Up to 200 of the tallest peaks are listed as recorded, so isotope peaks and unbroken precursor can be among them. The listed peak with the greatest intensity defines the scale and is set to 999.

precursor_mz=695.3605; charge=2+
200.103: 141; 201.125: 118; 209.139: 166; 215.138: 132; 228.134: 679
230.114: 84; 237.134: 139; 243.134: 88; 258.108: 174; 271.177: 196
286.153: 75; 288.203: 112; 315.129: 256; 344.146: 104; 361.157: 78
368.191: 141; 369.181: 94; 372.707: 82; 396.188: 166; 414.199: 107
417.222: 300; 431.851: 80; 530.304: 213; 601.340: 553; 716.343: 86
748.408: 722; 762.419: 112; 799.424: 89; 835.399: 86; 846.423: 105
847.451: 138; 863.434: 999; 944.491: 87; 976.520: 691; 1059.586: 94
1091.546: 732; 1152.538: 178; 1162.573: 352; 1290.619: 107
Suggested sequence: VGAADLDFAINQR [0.99]
Elemental formula: C60H96N18O20 | Calculated mass: 1388.7048 Da | Error: +1.2 ppm | Explained intensity: 71% | Backbone bonds with an ion: 8 of 12 | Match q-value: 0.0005 | Protein: tRNA modification GTPase MnmE (mnmE, B1XKC3) | Protein positions: 385-397 | Precursor neutral mass: 1388.706 Da | Stretches of unproven order: V1-A3, N11-R13
What each peak is:
200.103 → int GAA
228.134 → b_3
258.108 → int AAD
286.153 → y_2-NH3
315.129 → int GAAD
344.146 → int DLD
396.188 → b_5-H2O
414.199 → b_5
417.222 → y_3
530.304 → y_4
601.340 → y_5
748.408 → y_6
863.434 → y_7
976.520 → y_8
1091.546 → y_9
1162.573 → y_10

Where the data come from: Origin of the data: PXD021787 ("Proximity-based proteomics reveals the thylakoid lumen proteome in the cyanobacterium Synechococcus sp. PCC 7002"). Species in the dataset: Synechococcus sp. and Picosynechococcus sp. PCC 7002. APEX2 proximity labelling was used to map the thylakoid lumen proteome of the cyanobacterium Synechococcus sp. PCC 7002. Biotinylated proteins from cells expressing lumen-targeted PsbU-APEX2 were compared with those from cells expressing cytoplasmic GFP-APEX2 (two independent samples each) by label-free proteomics. Sample details: strain: PCC 7002; material: cells; medium: A+ medium, 37 °C, continuous light; treatment: biotin-phenol 2.5 mM 30 min then H2O2 10 mM 1 min (APEX2 labelling); extract: streptavidin enrichment of biotinylated proteins, on-bead trypsin digest. The protease used was trypsin. The mass spectrometer was Q Exactive HF-X. Charge deconvolution was applied to those fragments whose charge was readable.